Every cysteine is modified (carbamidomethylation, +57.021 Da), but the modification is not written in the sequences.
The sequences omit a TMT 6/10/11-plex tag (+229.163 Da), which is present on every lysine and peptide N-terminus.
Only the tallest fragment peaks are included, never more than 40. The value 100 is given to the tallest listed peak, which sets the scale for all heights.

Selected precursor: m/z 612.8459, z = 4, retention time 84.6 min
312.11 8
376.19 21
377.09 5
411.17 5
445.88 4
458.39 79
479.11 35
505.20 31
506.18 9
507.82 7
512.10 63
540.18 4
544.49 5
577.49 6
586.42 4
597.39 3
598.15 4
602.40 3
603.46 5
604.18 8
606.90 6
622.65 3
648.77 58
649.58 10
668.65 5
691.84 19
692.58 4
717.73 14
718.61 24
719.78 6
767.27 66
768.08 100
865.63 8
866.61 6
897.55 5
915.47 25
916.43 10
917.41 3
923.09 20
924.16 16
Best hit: RPEGPPEPM[Oxidation]VVVPVDVEK
Confidence in the match: high, 90%
PTMs: oxidation on M9
Monoisotopic mass: 2447.3500 Da
Precursor error: +1.8 ppm
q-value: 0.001
Protein match: Protein-tyrosine kinase 2-beta (Ptk2b, Q9QVP9)
Location: 18-35
Organism: Mus musculus
Observed mass: 2447.354 Da
Annotated peaks: {"376.19": "y1", "377.09": "y1+i", "458.39": "y6^2", "505.20": "y2", "506.18": "y2+i", "507.82": "y7^2", "604.18": "y3", "606.90": "y9^2", "717.73": "b11^2", "767.27": "b12^2", "865.63": "b14^2", "897.55": "y6-18", "915.47": "y6", "916.43": "y6+i", "923.09": "b15^2"}

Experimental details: The study covers Homo sapiens and Mus musculus. Experimental condition: material: hippocampus; tmt channels: Ubqln2 knockout and wild type littermates mixed; method: TMT10-plex SPS-MS3, Orbitrap Fusion; fraction: 1. Peptides were generated by digestion with trypsin. The fragments were produced by CID. MS2 resolution: low (0.5 m/z tolerance).